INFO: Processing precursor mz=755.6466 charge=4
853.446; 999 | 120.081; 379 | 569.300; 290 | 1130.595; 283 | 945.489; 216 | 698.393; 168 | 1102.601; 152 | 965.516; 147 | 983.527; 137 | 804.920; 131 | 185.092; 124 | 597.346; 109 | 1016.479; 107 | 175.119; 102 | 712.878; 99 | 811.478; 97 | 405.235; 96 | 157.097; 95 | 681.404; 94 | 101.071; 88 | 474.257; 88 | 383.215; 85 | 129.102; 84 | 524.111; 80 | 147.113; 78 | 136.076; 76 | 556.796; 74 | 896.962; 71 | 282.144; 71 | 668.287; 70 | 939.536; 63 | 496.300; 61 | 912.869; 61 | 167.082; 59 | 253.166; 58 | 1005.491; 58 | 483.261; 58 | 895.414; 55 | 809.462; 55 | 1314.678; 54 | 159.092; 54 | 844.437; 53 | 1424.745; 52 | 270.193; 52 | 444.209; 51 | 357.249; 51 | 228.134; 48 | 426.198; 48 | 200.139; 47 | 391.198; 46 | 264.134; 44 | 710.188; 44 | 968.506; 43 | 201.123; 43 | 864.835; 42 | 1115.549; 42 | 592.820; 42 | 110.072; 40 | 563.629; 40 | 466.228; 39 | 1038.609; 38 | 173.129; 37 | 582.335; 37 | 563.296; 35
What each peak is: imm Q (101.071), imm H (110.072), imm F (120.081), PS-CO internal (157.097), PS-H2O internal (167.082), y1 (175.119), PS internal (185.092), VQ-CO internal (200.139), VQ internal (228.134), b2-NH3 (253.166), PSP-H2O internal (264.134), b2 (270.193), PSP internal (282.144), y3 (383.215), b7^2 (405.235), PSPPS internal (466.228), b9-H2O^2 (483.261), y4 (496.300), b10-H2O^2 (556.796), y16^3 (569.300), b5 (582.335), y5 (597.346), b6 (681.404), y6 (698.393), y13^2 (712.878), y15^2 (804.920), b7 (809.462), y7 (811.478), y16-H2O^2 (844.437), y16^2 (853.446), y17^2 (896.962), y8 (939.536), y18^2 (945.489), b9-H2O (965.516), b9 (983.527), y9 (1038.609), a10 (1102.601), b10 (1130.595), b12 (1314.678), y13 (1424.745)
Rank 1: LRPQSVQSSFPSPPSPSSDVQLTTLAHR
Probability: 0.99
Other candidates: nothing close
Theoretical neutral mass: 3018.5523 Da; Mass error: +1.7 ppm; Backbone bonds with an ion: 18 of 27; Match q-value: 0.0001; Protein's organism: Mus musculus; Observed mass: 3018.557 Da; Order not fixed by the main ion series: L1-R2, P3-S5, P14-S15, P16-D19, A26-H27

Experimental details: Source species: Mus musculus. Experimental condition: strain: T. gondii ME49 expressing GFP and luciferase; material: bone marrow-derived dendritic cells; treatment: Toxoplasma gondii infection; time: 2 h post-infection. The proteins underwent trypsin digestion. Fragment spectra were generated by HCD and measured on Q Exactive HF.